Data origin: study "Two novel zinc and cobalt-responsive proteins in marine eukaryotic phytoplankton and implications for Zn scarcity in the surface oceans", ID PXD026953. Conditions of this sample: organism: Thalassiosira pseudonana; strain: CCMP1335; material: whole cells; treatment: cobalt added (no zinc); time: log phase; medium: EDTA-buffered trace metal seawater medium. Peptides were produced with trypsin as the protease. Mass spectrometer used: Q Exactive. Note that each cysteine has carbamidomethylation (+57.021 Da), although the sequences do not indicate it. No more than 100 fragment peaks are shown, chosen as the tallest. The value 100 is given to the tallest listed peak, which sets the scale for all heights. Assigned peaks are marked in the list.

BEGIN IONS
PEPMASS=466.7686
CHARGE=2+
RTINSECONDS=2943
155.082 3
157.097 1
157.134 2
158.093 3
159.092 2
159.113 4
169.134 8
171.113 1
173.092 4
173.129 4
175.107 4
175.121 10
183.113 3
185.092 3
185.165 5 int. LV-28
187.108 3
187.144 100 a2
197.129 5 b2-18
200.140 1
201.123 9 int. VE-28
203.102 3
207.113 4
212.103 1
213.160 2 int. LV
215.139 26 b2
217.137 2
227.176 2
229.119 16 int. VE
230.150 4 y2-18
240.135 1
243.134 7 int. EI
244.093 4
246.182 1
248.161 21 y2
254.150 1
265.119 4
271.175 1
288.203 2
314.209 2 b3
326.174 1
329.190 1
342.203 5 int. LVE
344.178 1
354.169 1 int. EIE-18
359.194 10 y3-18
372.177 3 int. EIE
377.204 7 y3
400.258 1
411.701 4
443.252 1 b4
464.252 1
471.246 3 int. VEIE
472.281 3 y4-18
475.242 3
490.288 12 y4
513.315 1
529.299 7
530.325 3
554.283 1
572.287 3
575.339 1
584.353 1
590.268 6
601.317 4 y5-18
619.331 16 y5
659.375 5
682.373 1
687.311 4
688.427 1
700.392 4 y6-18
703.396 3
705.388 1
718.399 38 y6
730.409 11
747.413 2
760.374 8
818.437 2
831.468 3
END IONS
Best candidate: TLVEIETK
Posterior probability: 0.99
Competing matches: none
Modifications: none; Molecular formula: C41H73N9O15; Monoisotopic mass: 931.5226 Da; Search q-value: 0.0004; Protein: CobW C-terminal domain-containing protein (THAPSDRAFT_3054, B8BW41); Position in protein: 172-179; Precursor neutral mass: 931.523 Da; Residues whose order the peaks leave open: T1-L2, T7-K8